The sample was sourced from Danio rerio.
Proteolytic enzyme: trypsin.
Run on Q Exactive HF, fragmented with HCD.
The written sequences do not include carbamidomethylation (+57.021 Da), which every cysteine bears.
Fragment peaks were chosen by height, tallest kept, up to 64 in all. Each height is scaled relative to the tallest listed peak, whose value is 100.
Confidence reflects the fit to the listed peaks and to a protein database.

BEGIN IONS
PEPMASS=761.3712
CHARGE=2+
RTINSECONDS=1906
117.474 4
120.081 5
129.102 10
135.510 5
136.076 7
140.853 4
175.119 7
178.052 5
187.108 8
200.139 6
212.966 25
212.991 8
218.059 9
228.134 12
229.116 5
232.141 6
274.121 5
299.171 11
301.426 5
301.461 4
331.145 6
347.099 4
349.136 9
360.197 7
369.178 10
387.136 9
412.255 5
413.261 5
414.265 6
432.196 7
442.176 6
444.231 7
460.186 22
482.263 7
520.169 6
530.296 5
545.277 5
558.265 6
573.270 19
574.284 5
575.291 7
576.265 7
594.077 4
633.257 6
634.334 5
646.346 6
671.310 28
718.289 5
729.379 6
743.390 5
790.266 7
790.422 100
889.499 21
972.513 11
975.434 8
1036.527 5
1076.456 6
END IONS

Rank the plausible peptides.
IDEQM[+15.9949]VPYAVQGR
Confidence: 0.99
Also possible: -

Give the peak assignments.
136.076: Y immonium | 175.119: y(1) | 229.116: b(2) | 232.141: y(2) | 299.171: internal AVQ | 360.197: y(3) | 520.169: internal DEQM[+15.9949] | 574.284: y(10)-NH3^2 | 633.257: b(5) | 729.379: precursor-CH4SO^2 | 790.422: y(7) | 889.499: y(8) | 1036.527: y(9)

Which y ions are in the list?
y1, y2, y3, y7, y8 and y9.

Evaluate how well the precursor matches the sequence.
The theoretical m/z is 761.3719, which gives an error of -1.0 ppm.

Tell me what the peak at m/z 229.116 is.
Peak m/z 229.116 -> b(2): the first 2 residues (ID), charge 1+.